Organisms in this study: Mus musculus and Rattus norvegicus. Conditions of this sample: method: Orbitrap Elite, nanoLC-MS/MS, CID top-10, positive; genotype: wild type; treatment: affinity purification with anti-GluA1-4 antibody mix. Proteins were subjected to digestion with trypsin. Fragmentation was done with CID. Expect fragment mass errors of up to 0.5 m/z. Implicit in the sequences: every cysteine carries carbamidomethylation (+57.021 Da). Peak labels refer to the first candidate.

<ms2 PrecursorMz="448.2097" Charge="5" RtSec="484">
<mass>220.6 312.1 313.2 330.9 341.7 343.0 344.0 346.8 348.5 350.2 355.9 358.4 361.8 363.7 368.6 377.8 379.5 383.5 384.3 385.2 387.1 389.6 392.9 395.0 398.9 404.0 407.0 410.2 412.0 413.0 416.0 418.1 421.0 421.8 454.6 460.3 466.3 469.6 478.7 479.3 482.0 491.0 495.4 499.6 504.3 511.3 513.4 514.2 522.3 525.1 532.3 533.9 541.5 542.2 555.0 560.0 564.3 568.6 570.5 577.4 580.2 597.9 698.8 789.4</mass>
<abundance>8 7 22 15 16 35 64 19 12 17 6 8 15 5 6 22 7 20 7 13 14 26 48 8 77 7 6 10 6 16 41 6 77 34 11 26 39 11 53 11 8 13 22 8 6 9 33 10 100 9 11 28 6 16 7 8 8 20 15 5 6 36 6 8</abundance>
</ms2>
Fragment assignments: 312.1 [y2] | 220.6 [y4^2] | 511.3 [y5] | 313.2 [y6^2] | 377.8 [y7^2] | 478.7 [y9^2] | 522.3 [y10^2] | 541.5 [b5] | 533.9 [b10^2] | 597.9 [b11^2] | 698.8 [b13^2] | 466.3 [b13^3] | 495.4 [b14^3]
Sequence: LKGNKHDDGTQSDSENAGAHR
Match probability: 99%
Other possibilities: -
Modified residues: none
Molecular formula: C88H141N33O36
Backbone bonds with an ion: 10 of 20
Protein match: Centrosomal protein of 170 kDa (Cep170, Q6A065)
Residues: 367-387